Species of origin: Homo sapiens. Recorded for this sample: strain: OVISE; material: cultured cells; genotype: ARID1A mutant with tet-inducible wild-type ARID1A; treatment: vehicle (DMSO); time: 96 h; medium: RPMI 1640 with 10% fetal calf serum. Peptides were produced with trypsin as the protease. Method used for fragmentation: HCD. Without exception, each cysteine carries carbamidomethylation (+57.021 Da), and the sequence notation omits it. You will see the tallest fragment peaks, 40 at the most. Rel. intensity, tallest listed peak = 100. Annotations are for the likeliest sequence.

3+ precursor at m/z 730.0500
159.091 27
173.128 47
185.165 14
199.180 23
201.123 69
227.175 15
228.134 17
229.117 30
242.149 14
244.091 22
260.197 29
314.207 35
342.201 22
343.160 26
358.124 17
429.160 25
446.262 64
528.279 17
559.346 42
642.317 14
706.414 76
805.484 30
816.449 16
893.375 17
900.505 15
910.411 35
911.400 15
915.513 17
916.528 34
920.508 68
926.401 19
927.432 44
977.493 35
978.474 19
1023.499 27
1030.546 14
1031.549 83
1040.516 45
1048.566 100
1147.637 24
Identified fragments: 260.197 -> y2 +IK | 446.262 -> y4 +GE | 559.346 -> y5 +L | 706.414 -> y6 +F | 805.484 -> y7 +V | 920.508 -> y8 +D | 1048.566 -> y9 +Q | 1147.637 -> y10 +V | 229.117 -> b2 +ID | 342.201 -> b3 +L | 528.279 -> b4 +W | 642.317 -> b5 +N | 927.432 -> b8 +NGN | 1040.516 -> b9 +L | 1030.546 -> y9-H2O | 1031.549 -> y9-NH3 | 910.411 -> b8-NH3 | 1023.499 -> b9-NH3 | 201.123 -> a2 | 314.207 -> a3 | 228.134 -> NL internal | 244.091 -> QD internal | 343.160 -> VQD internal | 159.091 -> imm(W)
Matches: {"IDLWNNGNLVQDVFLGEIK isolated at M+1": "strong, 90%"}
Mods: none
Cleavages seen: 13 of 18
From protein: Ras GTPase-activating protein 2 (RASA2, Q15283)
Species: Homo sapiens
Order not fixed by the main ion series: I1-D2, N6-N8, G16-E17, I18-K19